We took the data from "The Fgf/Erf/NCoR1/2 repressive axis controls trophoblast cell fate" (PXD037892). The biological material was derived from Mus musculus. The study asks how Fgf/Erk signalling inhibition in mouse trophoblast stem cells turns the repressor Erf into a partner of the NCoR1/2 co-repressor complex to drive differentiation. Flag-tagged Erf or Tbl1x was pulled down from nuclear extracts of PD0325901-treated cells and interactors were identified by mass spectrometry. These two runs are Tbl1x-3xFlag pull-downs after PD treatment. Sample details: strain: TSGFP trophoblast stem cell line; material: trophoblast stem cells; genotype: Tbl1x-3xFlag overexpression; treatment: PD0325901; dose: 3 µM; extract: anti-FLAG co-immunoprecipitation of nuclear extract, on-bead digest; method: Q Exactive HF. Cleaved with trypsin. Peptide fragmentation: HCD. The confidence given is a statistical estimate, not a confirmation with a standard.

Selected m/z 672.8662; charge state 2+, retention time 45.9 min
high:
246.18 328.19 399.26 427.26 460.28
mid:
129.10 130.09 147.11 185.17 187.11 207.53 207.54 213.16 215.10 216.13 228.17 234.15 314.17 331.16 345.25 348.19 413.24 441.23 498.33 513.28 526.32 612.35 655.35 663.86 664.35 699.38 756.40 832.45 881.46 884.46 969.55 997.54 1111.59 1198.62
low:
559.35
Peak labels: 884.46 b8 | 664.35 parent-17^2+ | 997.54 b9 | 147.11 y1 | 234.15 y2 | 513.28 b4 | 129.10 y1-18 | 348.19 y3 | 1111.59 b10 | 663.86 parent-18^2+ | 969.55 a9 | 612.35 b5 | 130.09 y1-17 | 699.38 b6 | 832.45 y8 | 331.16 y3-17 | 756.40 b7 | 216.13 y2-18 | 1198.62 b11
Match: RLQDVSGQLNSK
Reliability: 99%
Mods: none
Matched intensity: 38%
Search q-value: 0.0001
Protein match: Bromodomain-containing protein 3 (Brd3, Q8K2F0)
Location: 672-683
Organism: Mus musculus
Neutral mass: 1343.718 Da
Residues the ladder does not order: R1-D4